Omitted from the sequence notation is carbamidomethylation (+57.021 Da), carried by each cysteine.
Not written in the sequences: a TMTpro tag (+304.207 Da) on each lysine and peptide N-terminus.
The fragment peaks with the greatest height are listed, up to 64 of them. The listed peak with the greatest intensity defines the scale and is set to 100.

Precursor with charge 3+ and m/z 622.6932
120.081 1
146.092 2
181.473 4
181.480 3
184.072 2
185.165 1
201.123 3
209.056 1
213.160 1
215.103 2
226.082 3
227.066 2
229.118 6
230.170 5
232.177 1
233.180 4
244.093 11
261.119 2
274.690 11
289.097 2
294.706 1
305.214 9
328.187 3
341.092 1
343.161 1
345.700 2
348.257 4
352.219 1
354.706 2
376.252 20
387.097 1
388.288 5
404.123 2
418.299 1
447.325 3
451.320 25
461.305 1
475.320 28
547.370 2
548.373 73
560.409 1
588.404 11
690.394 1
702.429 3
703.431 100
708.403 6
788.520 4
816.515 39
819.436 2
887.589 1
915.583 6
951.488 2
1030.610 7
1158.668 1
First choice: AVLDLVDQCPK (firm)
PTMs: only the fixed ones | Calculated monoisotopic mass: 1865.0578 Da | Mass error: +0.0 ppm | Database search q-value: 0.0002 | Neutral mass: 1865.058 Da | Residues the ladder does not order: none
Assignments: {"451.32": "y1", "548.37": "y2", "274.69": "y2^2", "708.40": "y3", "354.71": "y3^2", "951.49": "y5", "376.25": "b1", "475.32": "b2", "588.40": "b3", "703.43": "b4", "816.52": "b5", "915.58": "b6", "1030.61": "b7", "1158.67": "b8", "690.39": "y3-H2O", "819.44": "y4-NH3", "348.26": "a1", "447.33": "a2", "560.41": "a3", "788.52": "a5", "887.59": "a6", "185.17": "internal VL-CO", "201.12": "internal LD-CO", "213.16": "internal VL", "215.10": "internal VD", "229.12": "internal LD", "244.09": "internal DQ", "289.10": "internal QC", "328.19": "internal VLD", "343.16": "internal VDQ", "404.12": "internal DQC", "305.21": "tag ion"}

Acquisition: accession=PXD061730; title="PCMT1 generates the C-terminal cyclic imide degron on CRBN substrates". Species listed for the study: Homo sapiens and Mus musculus. Urea lysis, reduction and alkylation, methanol-chloroform precipitation, Lys-C/trypsin digestion, TMTpro 16-plex labelling, high-pH reverse-phase fractionation into 20 pooled fractions, LC-MS/MS on an Orbitrap Eclipse. Recorded for this sample: run type: fraction series; material: hippocampus; tmt channels: wild type and Crbn knockout mice (4 each); fraction: 10. Digestion of the proteins employed trypsin. Acquisition details: instrument Orbitrap Eclipse, fragmentation HCD.